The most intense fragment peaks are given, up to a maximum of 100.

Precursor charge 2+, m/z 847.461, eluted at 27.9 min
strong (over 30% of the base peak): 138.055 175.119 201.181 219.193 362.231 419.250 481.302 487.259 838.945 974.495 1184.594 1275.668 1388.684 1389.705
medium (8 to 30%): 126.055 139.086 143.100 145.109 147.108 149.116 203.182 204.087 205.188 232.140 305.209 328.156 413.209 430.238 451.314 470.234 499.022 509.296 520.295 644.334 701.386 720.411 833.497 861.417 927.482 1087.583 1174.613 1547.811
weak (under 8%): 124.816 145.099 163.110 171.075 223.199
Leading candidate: (itraq8)-NTSIIC(cam)TIGPASR (confidence 0.99)
Formula: C64[13C]7H124N21[15N]O23S
Theoretical neutral mass: 1692.9136 Da
Order not fixed by the main ion series: T7-I8, P10-S12
Peak assignments:
175.12,y1 +R
430.24,y4 +PAS
487.26,y5 +G
701.39,y7 +TI
861.42,y8 +C(cam)
974.50,y9 +I
1087.58,y10 +I
1174.61,y11 +S
1275.67,y12 +T
419.25,b1 +(itraq8)-N
520.30,b2 +T
720.41,b4 +SI
833.50,b5 +I
413.21,y4-NH3
470.23,y5-NH3
838.95,precursor-NH3^2
305.21,intact tag

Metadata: The protein sample was treated with trypsin for digestion. Spectrometer: Q Exactive.